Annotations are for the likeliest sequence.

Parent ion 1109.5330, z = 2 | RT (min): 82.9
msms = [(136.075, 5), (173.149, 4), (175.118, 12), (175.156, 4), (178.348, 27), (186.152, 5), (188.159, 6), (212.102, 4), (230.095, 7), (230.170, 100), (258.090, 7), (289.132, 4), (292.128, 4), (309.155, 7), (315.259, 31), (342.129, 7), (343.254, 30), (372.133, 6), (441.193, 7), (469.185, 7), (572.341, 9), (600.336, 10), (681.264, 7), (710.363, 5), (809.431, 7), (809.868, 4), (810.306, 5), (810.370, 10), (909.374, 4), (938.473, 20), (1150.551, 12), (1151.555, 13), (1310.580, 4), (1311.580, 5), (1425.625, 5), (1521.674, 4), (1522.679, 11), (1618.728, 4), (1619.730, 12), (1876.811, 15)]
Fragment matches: 175.118 = y1, 710.363 = y5, 809.431 = y6, 938.473 = y7, 1150.551 = y9, 1310.580 = y10, 1521.674 = y12, 1618.728 = y13, 809.868 = y13 2+, 343.254 = b1, 600.336 = b3, 289.132 = y2-NH3, 315.259 = a1, 572.341 = a3, 309.155 = int(PPN), 342.129 = int(PDE), 372.133 = int(PNC[Carbamidomethyl]), 441.193 = int(PDEV), 469.185 = int(C[Carbamidomethyl]PPN), 681.264 = int(PPNC[Carbamidomethyl]PD), 136.075 = immonium Y, 230.170 = cleaved tag, 1151.555 = y9 iso1, 1311.580 = y10 iso1
Plausible peptides: {"[TMT6plex]-LPC[Carbamidomethyl]PPNC[Carbamidomethyl]PDEVYQLMR": 0.99}
Mass error: -3.1 ppm
Intensity explained: 71%
Backbone bonds with an ion: 9 of 15
Measured neutral mass: 2217.051 Da

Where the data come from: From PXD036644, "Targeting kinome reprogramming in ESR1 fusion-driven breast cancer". Species listed for the study: Homo sapiens and Mus musculus. Conditions of this sample: material: patient-derived xenograft tumor; clinical group: ER-positive breast cancer; fraction: 05. Proteins were digested with trypsin. Spectra from LTQ Orbitrap, fragmentation method HCD.